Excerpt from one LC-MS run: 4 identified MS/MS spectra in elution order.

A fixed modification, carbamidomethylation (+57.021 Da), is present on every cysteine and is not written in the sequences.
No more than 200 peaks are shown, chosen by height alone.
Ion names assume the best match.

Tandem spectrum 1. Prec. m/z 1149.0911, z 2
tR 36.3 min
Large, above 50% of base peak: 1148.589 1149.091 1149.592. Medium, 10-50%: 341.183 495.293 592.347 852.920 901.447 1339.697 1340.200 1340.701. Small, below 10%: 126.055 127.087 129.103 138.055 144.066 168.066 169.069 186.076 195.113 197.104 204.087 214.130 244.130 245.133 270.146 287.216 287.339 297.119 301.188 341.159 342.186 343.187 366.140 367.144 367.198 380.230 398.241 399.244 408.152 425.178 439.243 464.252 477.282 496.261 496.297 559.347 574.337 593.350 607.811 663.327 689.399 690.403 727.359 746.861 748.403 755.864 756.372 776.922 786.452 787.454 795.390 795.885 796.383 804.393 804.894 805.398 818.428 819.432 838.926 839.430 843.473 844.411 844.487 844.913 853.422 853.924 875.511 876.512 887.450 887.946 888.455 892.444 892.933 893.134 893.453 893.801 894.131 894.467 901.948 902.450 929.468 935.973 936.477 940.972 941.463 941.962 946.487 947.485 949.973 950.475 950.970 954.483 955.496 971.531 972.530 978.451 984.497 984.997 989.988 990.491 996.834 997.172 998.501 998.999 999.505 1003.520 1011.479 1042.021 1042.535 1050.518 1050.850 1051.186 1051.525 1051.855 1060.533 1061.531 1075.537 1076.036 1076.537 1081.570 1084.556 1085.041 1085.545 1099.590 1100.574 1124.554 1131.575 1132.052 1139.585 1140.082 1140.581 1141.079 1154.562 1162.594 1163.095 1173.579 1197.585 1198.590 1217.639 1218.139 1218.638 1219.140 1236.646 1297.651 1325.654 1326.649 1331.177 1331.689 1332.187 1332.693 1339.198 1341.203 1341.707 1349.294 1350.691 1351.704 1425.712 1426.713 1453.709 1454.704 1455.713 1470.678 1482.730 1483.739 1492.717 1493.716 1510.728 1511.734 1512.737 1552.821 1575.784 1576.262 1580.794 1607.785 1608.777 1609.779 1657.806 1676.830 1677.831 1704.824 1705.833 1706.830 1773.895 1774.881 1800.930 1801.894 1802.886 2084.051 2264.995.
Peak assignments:
ion	m/z
y3	301.19
y4	398.24
y5	495.29
y6	592.35
y7	689.40
y8	786.45
y9	843.47
y10	971.53
y11	1099.59
y12	1236.65
y14	1350.69
y18	1800.93
y19++	929.47
y21++	1042.02
b2	214.13
b4	439.24
b5	496.26
b8	818.43
b9	946.49
b11	1060.53
b12	1197.59
b13	1325.65
b13++	663.33
b14	1453.71
b14++	727.36
b15	1510.73
b15++	755.86
b16	1607.79
b16++	804.39
b17	1704.82
b17++	852.92
b18	1801.89
b18++	901.45
b19++	949.97
b20++	998.50
b22++	1075.54
y1-H2O	129.10
y4-H2O	380.23
y20-NH3++	985.00
b2-NH3	197.10
b15-H2O	1492.72
b15-H2O++	746.86
b16-H2O++	795.39
b16-NH3++	795.89
b17-NH3++	844.41
b18-H2O++	892.44
b18-NH3++	892.93
b19-H2O++	940.97
b19-NH3++	941.46
b20-NH3++	989.99
a13	1297.65
a14	1425.71
a15	1482.73
a17	1676.83
a18	1773.90
prec-H2O++	1139.59
prec-NH3++	1140.08
prec++	1148.59
int PP	195.11
y4 isotope	399.24
y5 isotope	496.30
y6 isotope	593.35
y7 isotope	690.40
b15++ isotope	756.37
y8 isotope	787.45
b16-NH3++ isotope	796.38
b16++ isotope	804.89
b16++ 2nd isotope	805.40
b8 isotope	819.43
b17-NH3++ isotope	844.91
b17++ isotope	853.42
b17++ 2nd isotope	853.92
b18++ isotope	901.95
b18++ 2nd isotope	902.45
b19-NH3++ isotope	941.96
b9 isotope	947.49
b19++ isotope	950.48
b19++ 2nd isotope	950.97
y10 isotope	972.53
b20-NH3++ isotope	990.49
b20++ isotope	999.00
b20++ 2nd isotope	999.51
b11 isotope	1061.53
b22++ isotope	1076.04
b22++ 2nd isotope	1076.54
prec-NH3++ isotope	1140.58
prec-NH3++ 2nd isotope	1141.08
prec++ isotope	1149.09
prec++ 2nd isotope	1149.59
b12 isotope	1198.59
b13 isotope	1326.65
y14 isotope	1351.70
a14 isotope	1426.71
b14 isotope	1454.70
b14 2nd isotope	1455.71
a15 isotope	1483.74
b15-H2O isotope	1493.72
b15 isotope	1511.73
b15 2nd isotope	1512.74
b16 isotope	1608.78
b16 2nd isotope	1609.78
a17 isotope	1677.83
b17 isotope	1705.83
b17 2nd isotope	1706.83
b18 isotope	1802.89
Top hit: GRPQGPPQQGGHQQGPPPPPPGK via the M+1 peak [high, 90%]

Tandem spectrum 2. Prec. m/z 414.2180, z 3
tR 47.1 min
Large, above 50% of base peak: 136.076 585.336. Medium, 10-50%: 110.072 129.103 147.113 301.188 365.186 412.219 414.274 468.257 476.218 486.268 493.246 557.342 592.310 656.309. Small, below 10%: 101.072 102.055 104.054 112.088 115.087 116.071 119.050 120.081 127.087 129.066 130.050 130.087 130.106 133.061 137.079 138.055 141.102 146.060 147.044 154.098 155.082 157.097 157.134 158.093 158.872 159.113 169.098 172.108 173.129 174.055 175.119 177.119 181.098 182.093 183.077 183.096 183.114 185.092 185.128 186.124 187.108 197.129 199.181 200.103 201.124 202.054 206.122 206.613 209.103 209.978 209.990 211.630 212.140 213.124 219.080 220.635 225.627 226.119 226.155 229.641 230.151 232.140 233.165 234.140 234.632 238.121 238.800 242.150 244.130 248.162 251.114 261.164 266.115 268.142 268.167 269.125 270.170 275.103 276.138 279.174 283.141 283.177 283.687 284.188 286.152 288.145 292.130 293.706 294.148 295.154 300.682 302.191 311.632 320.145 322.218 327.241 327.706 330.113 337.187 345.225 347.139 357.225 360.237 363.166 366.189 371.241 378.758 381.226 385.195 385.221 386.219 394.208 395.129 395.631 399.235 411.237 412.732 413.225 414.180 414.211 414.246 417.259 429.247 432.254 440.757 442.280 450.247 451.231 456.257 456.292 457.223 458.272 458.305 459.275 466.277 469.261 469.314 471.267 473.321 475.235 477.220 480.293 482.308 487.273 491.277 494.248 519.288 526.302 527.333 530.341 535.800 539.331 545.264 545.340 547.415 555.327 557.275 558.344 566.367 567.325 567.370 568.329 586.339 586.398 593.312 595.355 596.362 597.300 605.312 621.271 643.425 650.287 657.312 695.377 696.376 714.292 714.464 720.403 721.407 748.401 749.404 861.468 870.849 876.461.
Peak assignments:
ion	m/z
y1	147.11
y2	294.15
y3	365.19
y4	493.25
y5	656.31
b2	286.15
b3	399.24
b4	486.27
b5	585.34
b6	748.40
b7	876.46
y1-H2O	129.10
y1-NH3	130.09
y2-CH4SO	230.15
y2-H2O	276.14
y3-CH4SO	301.19
y4-CH4SO	429.25
y4-H2O	475.24
y4-NH3	476.22
y5-CH4SO	592.31
y5-NH3++	320.15
b2-H2O	268.14
b2-NH3	269.13
b3-H2O	381.23
b4-H2O	468.26
b4-H2O++	234.63
b5-H2O	567.33
a1	102.06
a3	371.24
a4	458.27
a5	557.34
a6	720.40
int SV-CO	159.11
int SV-H2O	169.10
int QA-CO	172.11
int LS-CO	173.13
int LS-H2O	183.11
int SV	187.11
int QA	200.10
int LS	201.12
int AM(ox)	219.08
int YQ	292.13
int QAM(ox)	347.14
int RLS	357.23
int YQA	363.17
int RLSV	456.29
immonium Q	101.07
immonium M	104.05
immonium R-NH3	112.09
immonium Y	136.08
y1-H2O isotope	130.11
immonium Y isotope	137.08
y2 isotope	295.15
y3-CH4SO isotope	302.19
y3 isotope	366.19
a4 isotope	459.28
b4-H2O isotope	469.26
y4-NH3 isotope	477.22
b4 isotope	487.27
y4 isotope	494.25
a5 isotope	558.34
b5-H2O isotope	568.33
b5 isotope	586.34
y5-CH4SO isotope	593.31
y5 isotope	657.31
a6 isotope	721.41
b6 isotope	749.40
Top hit: ERLSVYQAM(ox)K [very high, 99%]

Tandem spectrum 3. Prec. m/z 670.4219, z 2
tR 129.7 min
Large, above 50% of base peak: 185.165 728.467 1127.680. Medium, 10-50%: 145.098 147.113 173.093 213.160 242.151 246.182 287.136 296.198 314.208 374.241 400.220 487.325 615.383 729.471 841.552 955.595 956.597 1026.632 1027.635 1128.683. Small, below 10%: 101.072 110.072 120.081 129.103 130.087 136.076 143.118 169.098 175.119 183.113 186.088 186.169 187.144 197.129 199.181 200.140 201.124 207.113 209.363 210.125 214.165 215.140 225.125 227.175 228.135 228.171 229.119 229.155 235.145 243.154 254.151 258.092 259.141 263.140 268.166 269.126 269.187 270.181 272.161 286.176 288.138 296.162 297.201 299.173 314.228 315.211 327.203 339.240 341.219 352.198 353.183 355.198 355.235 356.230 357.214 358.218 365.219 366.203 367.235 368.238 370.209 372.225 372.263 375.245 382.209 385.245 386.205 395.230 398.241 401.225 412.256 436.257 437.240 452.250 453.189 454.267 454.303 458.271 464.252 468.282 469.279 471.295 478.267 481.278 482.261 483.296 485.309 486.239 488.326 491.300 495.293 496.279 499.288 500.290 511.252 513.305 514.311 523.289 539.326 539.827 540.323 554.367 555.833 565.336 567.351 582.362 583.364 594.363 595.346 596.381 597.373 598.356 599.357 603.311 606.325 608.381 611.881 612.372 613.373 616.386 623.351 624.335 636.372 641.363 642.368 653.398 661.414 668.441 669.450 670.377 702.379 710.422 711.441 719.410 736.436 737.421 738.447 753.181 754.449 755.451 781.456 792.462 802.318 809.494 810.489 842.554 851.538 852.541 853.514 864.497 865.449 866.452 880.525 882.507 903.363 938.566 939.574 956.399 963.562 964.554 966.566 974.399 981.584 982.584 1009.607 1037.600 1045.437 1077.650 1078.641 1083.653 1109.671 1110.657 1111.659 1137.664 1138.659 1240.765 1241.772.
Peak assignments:
ion	m/z
y1	147.11
y2	246.18
y3	374.24
y4	487.33
y5	615.38
y6	728.47
y7	841.55
y8	955.60
y9	1026.63
y10	1127.68
y11	1240.77
b2	213.16
b3	314.21
b4	385.25
b5	499.29
b6	612.37
b8	853.51
y1-H2O	129.10
y1-NH3	130.09
y2-H2O	228.17
y2-NH3	229.16
y3-H2O	356.23
y3-NH3	357.21
y5-NH3	598.36
y6-NH3	711.44
y8-NH3	938.57
y9-NH3	1009.61
y10-H2O	1109.67
y10-NH3	1110.66
y10-NH3++	555.83
y11-H2O++	611.88
b3-H2O	296.20
b4-H2O	367.24
b5-H2O	481.28
b5-NH3	482.26
b6-H2O	594.36
b6-NH3	595.35
a2	185.17
a5	471.30
prec-H2O++	661.41
int TA-CO	145.10
int TA	173.09
int AN	186.09
int IT-CO	187.14
int IT-H2O	197.13
int IL-CO	199.18
int NI-CO	200.14
int IT	215.14
int IL	227.18
int NI	228.14
int LQ	242.15
int ITA-H2O	268.17
int TAN-H2O	269.13
int ITA	286.18
int TAN	287.14
int ANI	299.17
int NIL	341.22
int ILQ	355.24
int QLQ	370.21
int ITAN	400.22
int ANIL	412.26
int NILQ	469.28
int LQLQ	483.30
immonium Q	101.07
a2 isotope	186.17
b2 isotope	214.17
int LQ isotope	243.15
int TAN isotope	288.14
b3-H2O isotope	297.20
b3 isotope	315.21
y3-NH3 isotope	358.22
b4-H2O isotope	368.24
y3 isotope	375.25
int ITAN isotope	401.23
y4 isotope	488.33
b5 isotope	500.29
y5-NH3 isotope	599.36
b6 isotope	613.37
y5 isotope	616.39
y6 isotope	729.47
y7 isotope	842.55
y8-NH3 isotope	939.57
y8 isotope	956.60
y9 isotope	1027.64
y10-NH3 isotope	1111.66
y10 isotope	1128.68
y11 isotope	1241.77
Top hit: VITANILQLQVK [very high, 99%]

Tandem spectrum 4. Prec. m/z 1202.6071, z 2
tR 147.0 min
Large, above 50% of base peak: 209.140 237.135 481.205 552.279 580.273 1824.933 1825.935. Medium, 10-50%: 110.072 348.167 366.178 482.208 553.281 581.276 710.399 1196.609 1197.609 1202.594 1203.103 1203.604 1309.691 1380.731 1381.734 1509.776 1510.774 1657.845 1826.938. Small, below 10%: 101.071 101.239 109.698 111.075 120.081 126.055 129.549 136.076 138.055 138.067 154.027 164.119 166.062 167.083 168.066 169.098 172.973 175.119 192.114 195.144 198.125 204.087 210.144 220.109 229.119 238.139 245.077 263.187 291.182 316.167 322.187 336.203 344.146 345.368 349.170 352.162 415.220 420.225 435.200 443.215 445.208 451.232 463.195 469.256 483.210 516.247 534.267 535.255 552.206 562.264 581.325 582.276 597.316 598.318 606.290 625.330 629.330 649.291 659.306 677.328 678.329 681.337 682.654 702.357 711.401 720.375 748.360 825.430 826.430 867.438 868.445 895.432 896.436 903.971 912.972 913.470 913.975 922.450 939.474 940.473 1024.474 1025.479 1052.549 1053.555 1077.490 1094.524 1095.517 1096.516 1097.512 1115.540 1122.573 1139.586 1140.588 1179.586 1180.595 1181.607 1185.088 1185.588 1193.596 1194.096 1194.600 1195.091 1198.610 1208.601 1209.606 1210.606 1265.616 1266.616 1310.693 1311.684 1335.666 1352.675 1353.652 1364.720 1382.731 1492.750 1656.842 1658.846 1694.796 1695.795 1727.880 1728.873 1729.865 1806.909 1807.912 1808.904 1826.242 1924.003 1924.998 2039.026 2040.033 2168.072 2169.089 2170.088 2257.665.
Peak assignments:
ion	m/z
y1	175.12
y2	322.19
y3	469.26
y4	597.32
y5	710.40
y6	825.43
y7	939.47
y8	1052.55
y9	1139.59
y10	1196.61
y11	1309.69
y12	1380.73
y13	1509.78
y14	1656.84
y15	1727.88
y16	1824.93
y16++	912.97
y17	1924.00
y18	2039.03
y19	2168.07
b2	237.14
b3	366.18
b4	481.21
b5	580.27
b6	677.33
b7	748.36
b8	895.43
b9	1024.47
b10	1095.52
b11	1208.60
b12	1265.62
b16	1694.80
b20++	1115.54
y7-NH3	922.45
y10-NH3	1179.59
y13-NH3	1492.75
y16-H2O	1806.91
y16-H2O++	903.97
b3-H2O	348.17
b4-H2O	463.20
b5-H2O	562.26
a2	209.14
a5	552.28
a8	867.44
a11	1180.60
prec-H2O++	1193.60
int PA	169.10
int VE	229.12
int ED	245.08
int PAF	316.17
int VED	344.15
int VEDV	443.22
int PAFQ(deam)	445.21
int PAFQ(deam)A	516.25
int PAFQ(deam)AL	629.33
immonium Q	101.07
immonium H	110.07
immonium F	120.08
immonium H isotope	111.08
a2 isotope	210.14
b2 isotope	238.14
b3-H2O isotope	349.17
b4 isotope	482.21
b4 2nd isotope	483.21
a5 isotope	553.28
b5 isotope	581.28
b5 2nd isotope	582.28
y4 isotope	598.32
b6 isotope	678.33
y5 isotope	711.40
y6 isotope	826.43
a8 isotope	868.45
b8 isotope	896.44
y16++ isotope	913.47
y16++ 2nd isotope	913.98
y7 isotope	940.47
b9 isotope	1025.48
y8 isotope	1053.56
b10 isotope	1096.52
b10 2nd isotope	1097.51
y9 isotope	1140.59
a11 isotope	1181.61
prec-H2O++ isotope	1194.10
prec-H2O++ 2nd isotope	1194.60
prec-H2O++ 3rd isotope	1195.09
y10 isotope	1197.61
y10 2nd isotope	1198.61
b11 isotope	1209.61
b11 2nd isotope	1210.61
b12 isotope	1266.62
y11 isotope	1310.69
y12 isotope	1381.73
y12 2nd isotope	1382.73
y13 isotope	1510.77
y14 isotope	1657.85
y14 2nd isotope	1658.85
b16 isotope	1695.80
y15 isotope	1728.87
y15 2nd isotope	1729.87
y16-H2O isotope	1807.91
y16-H2O 2nd isotope	1808.90
y16 isotope	1825.94
y16 2nd isotope	1826.94
y17 isotope	1925.00
y18 isotope	2040.03
Top hit: HVEDVPAFQ(deam)ALGSLNDLQFFR [very high, 99%]

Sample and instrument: Species of origin: Homo sapiens. Sample details: material: stimulated saliva; extract: LysC and trypsin digest; method: nano-LC C18 reversed phase, Q Exactive HF, top12 DDA HCD. The proteins were cleaved with trypsin. Fragmentation | HCD.